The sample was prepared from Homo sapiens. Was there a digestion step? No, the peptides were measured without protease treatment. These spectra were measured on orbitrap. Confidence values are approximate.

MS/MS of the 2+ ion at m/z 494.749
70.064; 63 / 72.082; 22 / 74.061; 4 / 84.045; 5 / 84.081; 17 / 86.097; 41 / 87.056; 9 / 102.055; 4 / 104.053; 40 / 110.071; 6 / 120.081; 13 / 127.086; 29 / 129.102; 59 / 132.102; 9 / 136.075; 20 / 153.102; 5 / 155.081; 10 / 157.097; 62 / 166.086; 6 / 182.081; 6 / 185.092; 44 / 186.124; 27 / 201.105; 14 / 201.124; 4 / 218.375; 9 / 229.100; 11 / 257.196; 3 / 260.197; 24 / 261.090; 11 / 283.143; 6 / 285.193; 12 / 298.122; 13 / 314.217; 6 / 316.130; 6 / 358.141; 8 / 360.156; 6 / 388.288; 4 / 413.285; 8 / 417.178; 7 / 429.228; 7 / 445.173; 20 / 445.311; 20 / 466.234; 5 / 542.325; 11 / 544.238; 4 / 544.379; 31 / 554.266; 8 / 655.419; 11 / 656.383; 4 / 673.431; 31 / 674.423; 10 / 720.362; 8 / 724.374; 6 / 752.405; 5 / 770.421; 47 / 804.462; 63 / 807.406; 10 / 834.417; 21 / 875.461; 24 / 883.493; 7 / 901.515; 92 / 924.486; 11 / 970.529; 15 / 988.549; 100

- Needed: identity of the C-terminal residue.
  Valine (V)

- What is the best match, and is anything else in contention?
  1. GPNERIGM[+15.9949]V | high, 99%

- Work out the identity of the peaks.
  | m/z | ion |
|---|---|
| 70.064 | Imm-P |
| 72.082 | Imm-V |
| 84.045 | Imm-E-18 |
| 86.097 | Imm-L/I |
| 87.056 | Imm-N |
| 102.055 | Imm-E |
| 104.053 | Imm-M |
| 127.086 | a2 |
| 155.081 | b2 |
| 201.124 | y2-64 |
| 466.234 | y8(2+) |
| 554.266 | b5 |
| 720.362 | y6 |
| 724.374 | b7 |
| 807.406 | b8-64 |
| 834.417 | y7 |
Likely interfering peptide: SPMEVGKKL, 2+, precursor 494.78. Ions: y1 132.102, b2 185.092, y2 260.197, b3 316.130, y3 388.288, b4 445.173, y4 445.311, y5 544.379, y7 804.462, y8 901.515